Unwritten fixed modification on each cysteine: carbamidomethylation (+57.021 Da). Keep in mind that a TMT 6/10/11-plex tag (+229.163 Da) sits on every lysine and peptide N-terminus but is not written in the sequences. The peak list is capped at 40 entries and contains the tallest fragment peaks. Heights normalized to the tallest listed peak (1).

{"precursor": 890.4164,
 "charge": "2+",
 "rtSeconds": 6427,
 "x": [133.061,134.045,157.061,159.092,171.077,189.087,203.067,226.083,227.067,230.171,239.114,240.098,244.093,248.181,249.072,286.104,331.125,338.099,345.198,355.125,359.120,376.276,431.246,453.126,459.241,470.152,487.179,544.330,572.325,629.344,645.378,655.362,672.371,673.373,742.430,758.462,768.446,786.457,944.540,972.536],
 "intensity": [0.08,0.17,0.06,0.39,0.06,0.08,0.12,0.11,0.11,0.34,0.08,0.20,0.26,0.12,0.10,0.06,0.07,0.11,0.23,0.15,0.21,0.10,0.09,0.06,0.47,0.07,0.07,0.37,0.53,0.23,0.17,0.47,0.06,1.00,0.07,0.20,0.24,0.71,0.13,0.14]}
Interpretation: DNLTLWTSDQQDD
ID confidence: firm
PTMs: only the fixed ones; Formula: C72[13C]4H115N18[15N]O30; Calculated monoisotopic mass: 1778.8162 Da; Precursor mass error: +1.2 ppm; Neutral mass: 1778.818 Da; Cleavage: one end was not made by the enzyme; Order not fixed by the main ion series: T7-Q11
Peak annotations:
| m/z | ion |
|---|---|
| 134.045 | y(1) |
| 249.072 | y(2) |
| 345.198 | b(1) |
| 459.241 | b(2) |
| 572.325 | b(3) |
| 673.373 | b(4) |
| 786.457 | b(5) |
| 972.536 | b(6) |
| 359.120 | y(3)-H2O |
| 487.179 | y(4)-H2O |
| 655.362 | b(4)-H2O |
| 768.446 | b(5)-H2O |
| 431.246 | a(2) |
| 544.330 | a(3) |
| 645.378 | a(4) |
| 758.462 | a(5) |
| 944.540 | a(6) |
| 171.077 | internal-TS-H2O |
| 189.087 | internal-TS |
| 203.067 | internal-SD |
| 244.093 | internal-DQ |
| 331.125 | internal-SDQ |
| 159.092 | imm W |
| 230.171 | whole tag |

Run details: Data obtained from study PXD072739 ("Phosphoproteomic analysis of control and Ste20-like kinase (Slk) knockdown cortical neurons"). Sample species: Mus musculus. Sample details: material: cultured cortical neurons; time: 14-15 days in vitro; medium: Basal Medium Eagle with B-27, FBS, glucose, L-glutamine; extract: phosphopeptide enrichment; mixed conditions: control vector (channels 126-128C) and Slk knockdown shRNA (channels 129N-131). Proteins were proteolysed with trypsin. Mass spectrometer: Q Exactive. Fragmentation method: HCD.